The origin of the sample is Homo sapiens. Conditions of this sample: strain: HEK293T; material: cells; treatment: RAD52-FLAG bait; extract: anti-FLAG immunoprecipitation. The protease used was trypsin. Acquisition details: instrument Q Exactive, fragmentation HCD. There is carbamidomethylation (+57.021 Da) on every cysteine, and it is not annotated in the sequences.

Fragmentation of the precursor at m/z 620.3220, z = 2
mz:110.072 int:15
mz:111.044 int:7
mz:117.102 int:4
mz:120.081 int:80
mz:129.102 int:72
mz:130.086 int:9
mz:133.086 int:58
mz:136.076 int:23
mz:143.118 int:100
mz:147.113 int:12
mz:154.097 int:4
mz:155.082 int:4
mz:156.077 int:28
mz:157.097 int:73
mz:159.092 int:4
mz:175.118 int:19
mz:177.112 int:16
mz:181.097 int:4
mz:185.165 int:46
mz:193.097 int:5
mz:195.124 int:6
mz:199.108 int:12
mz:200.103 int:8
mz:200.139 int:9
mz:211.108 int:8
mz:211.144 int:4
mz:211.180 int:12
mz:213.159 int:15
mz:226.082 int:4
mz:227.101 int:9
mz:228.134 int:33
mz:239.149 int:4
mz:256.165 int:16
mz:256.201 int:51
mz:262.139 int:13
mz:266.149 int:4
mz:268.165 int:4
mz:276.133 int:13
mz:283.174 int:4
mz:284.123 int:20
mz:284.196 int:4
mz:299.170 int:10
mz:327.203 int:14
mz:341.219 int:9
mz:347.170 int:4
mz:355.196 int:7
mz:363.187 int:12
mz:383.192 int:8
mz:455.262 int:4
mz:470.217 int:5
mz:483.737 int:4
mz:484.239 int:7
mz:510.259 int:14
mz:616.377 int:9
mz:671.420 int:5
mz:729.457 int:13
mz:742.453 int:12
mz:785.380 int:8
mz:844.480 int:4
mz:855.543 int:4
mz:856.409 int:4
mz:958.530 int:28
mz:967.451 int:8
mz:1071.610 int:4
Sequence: [Carbamyl]-LVQAFQFTDK
Probability correct: 90%
Formula: C57H86N14O17; Calculated monoisotopic mass: 1238.6295 Da; Error: -0.1 ppm; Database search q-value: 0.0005; Protein match: Peroxiredoxin-1 (PRDX1, Q06830); Neutral mass: 1238.629 Da
Peaks accounted for:
mz:110.072 int:15 (n/a)
mz:111.044 int:7 (n/a)
mz:117.102 int:4 (n/a)
mz:120.081 int:80 (immonium F)
mz:129.102 int:72 (a1)
mz:130.086 int:9 (y1-NH3)
mz:133.086 int:58 (n/a)
mz:136.076 int:23 (n/a)
mz:143.118 int:100 (n/a)
mz:147.113 int:12 (y1)
mz:154.097 int:4 (n/a)
mz:155.082 int:4 (n/a)
mz:156.077 int:28 (n/a)
mz:157.097 int:73 (b1)
mz:159.092 int:4 (n/a)
mz:175.118 int:19 (n/a)
mz:177.112 int:16 (n/a)
mz:181.097 int:4 (n/a)
mz:185.165 int:46 (n/a)
mz:193.097 int:5 (n/a)
mz:195.124 int:6 (n/a)
mz:199.108 int:12 (n/a)
mz:200.103 int:8 (n/a)
mz:200.139 int:9 (n/a)
mz:211.108 int:8 (n/a)
mz:211.144 int:4 (n/a)
mz:211.180 int:12 (n/a)
mz:213.159 int:15 (n/a)
mz:226.082 int:4 (n/a)
mz:227.101 int:9 (n/a)
mz:228.134 int:33 (n/a)
mz:239.149 int:4 (n/a)
mz:256.165 int:16 (b2)
mz:256.201 int:51 (n/a)
mz:262.139 int:13 (y2)
mz:266.149 int:4 (n/a)
mz:268.165 int:4 (n/a)
mz:276.133 int:13 (n/a)
mz:283.174 int:4 (n/a)
mz:284.123 int:20 (n/a)
mz:284.196 int:4 (n/a)
mz:299.170 int:10 (internal-VQA)
mz:327.203 int:14 (n/a)
mz:341.219 int:9 (n/a)
mz:347.170 int:4 (internal-QAF)
mz:355.196 int:7 (n/a)
mz:363.187 int:12 (y3)
mz:383.192 int:8 (n/a)
mz:455.262 int:4 (b4)
mz:470.217 int:5 (n/a)
mz:483.737 int:4 (y8-H2O^2)
mz:484.239 int:7 (n/a)
mz:510.259 int:14 (y4)
mz:616.377 int:9 (n/a)
mz:671.420 int:5 (n/a)
mz:729.457 int:13 (n/a)
mz:742.453 int:12 (n/a)
mz:785.380 int:8 (y6)
mz:844.480 int:4 (n/a)
mz:855.543 int:4 (n/a)
mz:856.409 int:4 (n/a)
mz:958.530 int:28 (n/a)
mz:967.451 int:8 (y8-NH3)
mz:1071.610 int:4 (n/a)